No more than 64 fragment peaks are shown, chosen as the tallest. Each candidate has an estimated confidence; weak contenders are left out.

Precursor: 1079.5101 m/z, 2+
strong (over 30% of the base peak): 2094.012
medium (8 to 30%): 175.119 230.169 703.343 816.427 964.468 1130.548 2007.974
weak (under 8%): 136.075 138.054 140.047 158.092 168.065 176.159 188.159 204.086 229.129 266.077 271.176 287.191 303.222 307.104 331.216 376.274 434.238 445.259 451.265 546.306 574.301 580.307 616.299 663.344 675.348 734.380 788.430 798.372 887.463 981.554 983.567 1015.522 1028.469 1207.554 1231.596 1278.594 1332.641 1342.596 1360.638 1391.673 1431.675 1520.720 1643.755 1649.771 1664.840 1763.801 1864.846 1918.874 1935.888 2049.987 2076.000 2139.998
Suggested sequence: [+229.1629]-TNEELAQDTEAM[+15.9949]EYLR
Match confidence: 99%
Modified residues: a TMT 6/10/11-plex tag on the N-terminus and oxidation on M12 | Calculated monoisotopic mass: 2157.0099 Da | Precursor mass error: -2.0 ppm | Matched intensity: 49% | Order not shown by the fragments: Y14-L15
Labelled peaks:
m/z 175.119: y1
m/z 451.265: y3
m/z 580.307: y4
m/z 798.372: y6
m/z 1028.469: y8
m/z 1342.596: y11
m/z 331.216: b1
m/z 445.259: b2
m/z 574.301: b3
m/z 703.343: b4
m/z 816.427: b5
m/z 887.463: b6
m/z 1015.522: b7
m/z 1130.548: b8
m/z 1231.596: b9
m/z 1360.638: b10
m/z 1431.675: b11
m/z 158.092: y1-NH3
m/z 271.176: y2-NH3
m/z 434.238: y3-NH3
m/z 663.344: y5-CH4SO
m/z 734.380: y6-CH4SO
m/z 964.468: y8-CH4SO
m/z 1207.554: y10-CH4SO
m/z 1278.594: y11-CH4SO
m/z 1391.673: y12-CH4SO
m/z 1520.720: y13-CH4SO
m/z 1763.801: y15-CH4SO
m/z 1643.755: b13-CH4SO
m/z 303.222: a1
m/z 546.306: a3
m/z 675.348: a4
m/z 788.430: a5
m/z 1332.641: a10
m/z 136.075: imm. Y
m/z 230.169: tag ion

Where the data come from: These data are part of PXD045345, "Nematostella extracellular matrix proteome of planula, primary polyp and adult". Taxonomy: Nematostella vectensis. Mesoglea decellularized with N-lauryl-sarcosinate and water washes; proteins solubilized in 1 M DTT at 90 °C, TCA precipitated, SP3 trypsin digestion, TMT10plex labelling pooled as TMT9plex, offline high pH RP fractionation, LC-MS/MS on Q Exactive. Sample details: material: decellularized mesoglea (extracellular matrix). The digest was prepared with trypsin. The experiment used Q Exactive as its mass spectrometer.